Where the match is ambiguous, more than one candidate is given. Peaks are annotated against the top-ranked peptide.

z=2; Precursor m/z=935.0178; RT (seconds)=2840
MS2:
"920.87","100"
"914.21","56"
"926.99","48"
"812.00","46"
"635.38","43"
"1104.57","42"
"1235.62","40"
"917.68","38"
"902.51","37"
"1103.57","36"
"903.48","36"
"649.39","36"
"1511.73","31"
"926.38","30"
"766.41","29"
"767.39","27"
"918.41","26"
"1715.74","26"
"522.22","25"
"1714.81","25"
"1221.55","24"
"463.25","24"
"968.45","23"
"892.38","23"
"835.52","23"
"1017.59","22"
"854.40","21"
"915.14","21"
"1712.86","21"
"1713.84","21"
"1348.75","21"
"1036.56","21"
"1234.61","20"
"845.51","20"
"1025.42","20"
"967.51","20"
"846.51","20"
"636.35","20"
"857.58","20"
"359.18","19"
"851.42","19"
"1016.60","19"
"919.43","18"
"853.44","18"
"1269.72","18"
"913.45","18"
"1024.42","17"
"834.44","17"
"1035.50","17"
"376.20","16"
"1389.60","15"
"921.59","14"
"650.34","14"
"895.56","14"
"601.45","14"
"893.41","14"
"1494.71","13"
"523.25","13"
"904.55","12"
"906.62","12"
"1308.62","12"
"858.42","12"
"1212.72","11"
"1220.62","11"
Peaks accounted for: 376.20 (y1), 463.25 (y2), 649.39 (y4), 845.51 (y6), 902.51 (y7), 1016.60 (y8), 1103.57 (y9), 1234.61 (y10), 359.18 (b1), 522.22 (b2), 635.38 (b3), 766.41 (b4), 853.44 (b5), 967.51 (b6), 1024.42 (b7), 1220.62 (b9), 835.52 (b5-H2O), 1389.60 (b11-NH3), 926.99 (p-NH3²⁺), 636.35 (b3 13C), 650.34 (y4 13C)
Ranking:
- (tmt)-EYLMSNGPVSVSK(tmt) 99%
Precursor error: +4.9 ppm
Share of listed intensity explained: 33%
Backbone bonds with an ion: 10 of 12
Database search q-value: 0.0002
Protein match: 2-acylglycerol O-acyltransferase 1 (Mogat1, Q91ZV4)
Position in protein: 154-166
Taxon: Mus musculus
Measured neutral mass: 1868.021 Da

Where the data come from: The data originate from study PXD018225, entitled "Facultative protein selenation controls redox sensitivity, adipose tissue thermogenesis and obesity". The sample originates from Mus musculus. The proteins underwent trypsin digestion. Instrument: LTQ Orbitrap Velos (fragmentation by CID). Fragments were measured at unit resolution, so match them within 0.5 m/z.